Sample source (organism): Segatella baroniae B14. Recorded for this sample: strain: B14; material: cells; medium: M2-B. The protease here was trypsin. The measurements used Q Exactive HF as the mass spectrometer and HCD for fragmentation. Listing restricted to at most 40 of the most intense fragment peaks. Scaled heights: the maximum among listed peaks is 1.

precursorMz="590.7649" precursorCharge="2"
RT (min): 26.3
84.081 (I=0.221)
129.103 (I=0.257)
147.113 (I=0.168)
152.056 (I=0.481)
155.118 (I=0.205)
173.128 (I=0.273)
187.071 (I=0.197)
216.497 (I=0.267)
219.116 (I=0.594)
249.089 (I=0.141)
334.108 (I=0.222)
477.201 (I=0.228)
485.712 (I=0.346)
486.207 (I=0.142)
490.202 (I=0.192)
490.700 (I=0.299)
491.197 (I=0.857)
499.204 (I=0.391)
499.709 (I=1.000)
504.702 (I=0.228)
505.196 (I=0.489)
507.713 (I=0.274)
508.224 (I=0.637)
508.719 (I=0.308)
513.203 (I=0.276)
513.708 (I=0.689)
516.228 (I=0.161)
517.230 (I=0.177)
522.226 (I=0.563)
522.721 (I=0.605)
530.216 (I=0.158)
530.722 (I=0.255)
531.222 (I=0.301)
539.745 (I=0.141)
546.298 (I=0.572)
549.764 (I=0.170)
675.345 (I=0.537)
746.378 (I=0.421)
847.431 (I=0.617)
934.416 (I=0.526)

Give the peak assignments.
* 187.07 = b2
* 334.11 = b3
* 546.30 = y5
* 675.35 = y6
* 746.38 = y7
* 847.43 = y8

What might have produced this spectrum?
1. DAM[Oxidation]TAEGTVNR, 0.99

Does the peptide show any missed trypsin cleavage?
It has none.

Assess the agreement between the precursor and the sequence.
The calculated value is m/z 590.7668, and the resulting error is -3.2 ppm.

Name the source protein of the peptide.
Protein FixA (etfB, D8DYC5), residues 21 to 31.

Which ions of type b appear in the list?
b2 and b3.